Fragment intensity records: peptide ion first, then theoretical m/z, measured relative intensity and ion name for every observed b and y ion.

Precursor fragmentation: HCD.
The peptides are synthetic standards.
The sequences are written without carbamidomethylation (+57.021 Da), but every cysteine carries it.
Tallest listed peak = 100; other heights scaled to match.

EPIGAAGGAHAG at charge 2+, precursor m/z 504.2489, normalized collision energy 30
[147.076,2] (y2) / [227.103,6] (b2) / [270.630,2] (y7^2) / [284.135,21] (y3) / [306.148,1] (y8^2)
[334.659,1] (y9^2) / [340.187,2] (b3) / [355.172,4] (y4) / [391.201,9] (y10^2) / [397.208,2] (b4)
[412.194,8] (y5) / [431.214,1] (b10^2) / [439.728,14] (y11^2) / [468.245,2] (b5) / [469.215,60] (y6)
[539.282,1] (b6) / [540.253,95] (y7) / [611.290,26] (y8) / [668.311,100] (y9) / [724.362,1] (b9)
[781.395,22] (y10)

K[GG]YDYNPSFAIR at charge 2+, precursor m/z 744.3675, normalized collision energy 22
[175.119,20] (y1) / [288.203,7] (y2) / [359.240,13] (y3) / [406.208,38] (b2) / [506.309,8] (y4)
[521.235,30] (b3) / [684.299,22] (b4) / [690.393,89] (y6) / [798.342,51] (b5) / [804.436,39] (y7)
[967.500,43] (y8) / [982.427,7] (b7) / [1082.526,100] (y9) / [1129.495,11] (b8) / [1245.590,13] (y10)
[1313.616,11] (b10)

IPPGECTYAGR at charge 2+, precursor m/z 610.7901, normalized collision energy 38
[175.119,6] (y1) / [211.144,7] (b2) / [232.140,3] (y2) / [303.178,4] (y3) / [466.241,6] (y4)
[505.722,54] (y9^2) / [554.248,51] (y10^2) / [567.289,10] (y5) / [727.319,19] (y6) / [856.362,10] (y7)
[913.383,40] (y8) / [1010.436,100] (y9) / [1107.489,3] (y10)

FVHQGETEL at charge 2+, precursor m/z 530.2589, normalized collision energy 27
[132.102,61] (y1) / [247.144,4] (b2) / [261.145,8] (y2) / [349.666,3] (b6^2) / [362.192,7] (y3)
[384.203,14] (b3) / [400.190,11] (b7^2) / [464.712,31] (b8^2) / [512.262,19] (b4) / [569.283,5] (b5)
[676.315,1] (y6) / [698.326,43] (b6) / [799.373,49] (b7) / [813.374,7] (y7) / [928.416,100] (b8)

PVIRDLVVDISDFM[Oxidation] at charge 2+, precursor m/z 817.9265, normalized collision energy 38
[166.053,79] (y1) / [197.128,14] (b2) / [310.213,1] (b3) / [313.122,50] (y2) / [397.250,8] (b7^2)
[428.149,3] (y3) / [466.314,5] (b4) / [504.298,17] (b9^2) / [515.181,4] (y4) / [581.341,13] (b5)
[694.425,12] (b6) / [793.493,27] (b7) / [892.561,17] (b8) / [1007.588,100] (b9) / [1120.672,7] (b10)
[1207.704,3] (b11) / [1322.731,38] (b12) / [1469.800,1] (b13)